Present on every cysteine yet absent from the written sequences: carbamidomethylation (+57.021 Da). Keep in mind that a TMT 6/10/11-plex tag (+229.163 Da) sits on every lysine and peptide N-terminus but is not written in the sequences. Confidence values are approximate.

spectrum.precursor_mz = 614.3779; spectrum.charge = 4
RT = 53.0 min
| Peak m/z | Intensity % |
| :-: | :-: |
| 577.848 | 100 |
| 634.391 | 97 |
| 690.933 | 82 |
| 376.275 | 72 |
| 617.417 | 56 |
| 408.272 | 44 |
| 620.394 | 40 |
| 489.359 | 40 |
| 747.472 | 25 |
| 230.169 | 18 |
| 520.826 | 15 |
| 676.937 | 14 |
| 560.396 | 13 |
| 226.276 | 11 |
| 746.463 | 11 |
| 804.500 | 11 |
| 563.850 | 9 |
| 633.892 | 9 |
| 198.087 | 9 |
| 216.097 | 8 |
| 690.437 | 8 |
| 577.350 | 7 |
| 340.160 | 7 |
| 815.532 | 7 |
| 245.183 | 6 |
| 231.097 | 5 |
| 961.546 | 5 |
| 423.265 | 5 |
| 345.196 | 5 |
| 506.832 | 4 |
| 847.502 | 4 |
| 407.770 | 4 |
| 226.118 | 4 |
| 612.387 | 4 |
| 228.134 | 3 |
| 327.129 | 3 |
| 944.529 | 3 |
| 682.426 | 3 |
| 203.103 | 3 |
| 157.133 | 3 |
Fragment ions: 376.275 -> y1 +K, 489.359 -> y2 +I, 245.183 -> y2++, 560.396 -> y3 +A, 617.417 -> y4 +G, 746.463 -> y5 +E, 847.502 -> y6 +T, 961.546 -> y7 +N, 345.196 -> b1 +D, 815.532 -> b3 +LK, 408.272 -> b3++, 520.826 -> b5++ +PQ, 577.848 -> b6++ +N, 634.391 -> b7++ +L, 690.933 -> b8++ +L, 747.472 -> b9++ +I, 804.500 -> b10++ +N, 944.529 -> y7-NH3, 682.426 -> b8-NH3++, 198.087 -> int NT-H2O, 203.103 -> int TE-CO, 216.097 -> int NT, 226.118 -> int PQ, 228.134 -> int NL, 231.097 -> int TE, 340.160 -> int PQN, 230.169 -> intact tag
Proposed peptide: DLKPQNLLINTEGAIK (near certain, 99%)
Molecular formula: C102[13C]12H195N24[15N]3O31; Calculated monoisotopic mass: 2453.4826 Da; Error: -0.0 ppm; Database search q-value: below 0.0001; Protein match: Cyclin-dependent kinase 2 (CDK2, P24941); Residues: 127-142; Species: Homo sapiens; Observed mass: 2453.482 Da

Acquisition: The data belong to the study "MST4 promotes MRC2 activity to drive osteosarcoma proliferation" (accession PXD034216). Sample: Homo sapiens. Recorded for this sample: strain: SaOS-2; material: osteosarcoma cells; tmt mix: MST4 overexpression and empty vector control, three replicates each. Proteolysis was carried out with trypsin. Which instrument and fragmentation? Orbitrap Fusion and HCD.